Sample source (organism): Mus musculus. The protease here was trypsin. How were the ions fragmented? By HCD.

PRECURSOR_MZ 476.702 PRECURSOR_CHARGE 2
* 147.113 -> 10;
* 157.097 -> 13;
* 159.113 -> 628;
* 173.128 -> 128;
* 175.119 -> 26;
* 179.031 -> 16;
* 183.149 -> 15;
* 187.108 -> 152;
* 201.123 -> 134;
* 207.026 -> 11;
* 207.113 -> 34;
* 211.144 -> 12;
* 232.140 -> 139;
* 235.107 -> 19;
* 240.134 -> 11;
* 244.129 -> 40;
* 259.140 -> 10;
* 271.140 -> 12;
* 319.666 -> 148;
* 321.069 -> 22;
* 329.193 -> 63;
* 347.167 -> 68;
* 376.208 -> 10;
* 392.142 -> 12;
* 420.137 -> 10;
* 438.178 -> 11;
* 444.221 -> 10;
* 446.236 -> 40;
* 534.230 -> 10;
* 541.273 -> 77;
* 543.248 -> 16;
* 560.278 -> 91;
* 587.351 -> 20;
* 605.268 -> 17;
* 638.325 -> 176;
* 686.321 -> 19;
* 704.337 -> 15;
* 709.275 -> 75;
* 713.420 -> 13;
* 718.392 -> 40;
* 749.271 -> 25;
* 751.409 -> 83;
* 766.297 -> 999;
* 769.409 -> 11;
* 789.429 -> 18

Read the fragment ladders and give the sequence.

Since the precursor at m/z 476.702 has charge 2+, its neutral mass is 951.389 Da.

y series, C-terminal residue first, counted from water plus a proton (19.018):
y1 175.119: +156.101 = R
y2 232.140: +57.021 = G
y3 347.167: +115.027 = D
y4 446.236: +99.069 = V
y5 560.278: +114.042 = N
y6 709.275: +148.997 = C(+45.99)
y7 766.297: +57.022 = G
The last y ion falls 186.10 short of MH+, which corresponds to possibly S + V

The b ions, taken from the N-terminus, build up from a proton (1.007):
b2 187.108: +186.101 = possibly S + V
b3 244.129: +57.021 = G

So far the sequence reads <186.101>GC(mmts)NVDGR, with masses in place of the unread parts.

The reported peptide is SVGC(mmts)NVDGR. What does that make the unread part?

186.101 Da is SV, whose residues add up to 186.100.
The peptide's calculated mass is 951.390 Da.

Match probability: 0.99
Assignments:
mz,ion
157.097,internal VG
159.113,a2
175.119,y1
179.031,internal GC(mmts)-CO
187.108,b2
207.026,internal GC(mmts)
232.140,y2
244.129,b3
321.069,internal GC(mmts)N
347.167,y3
420.137,internal VGC(mmts)N
446.236,y4
543.248,y5-NH3
560.278,y5
709.275,y6
749.271,y7-NH3
766.297,y7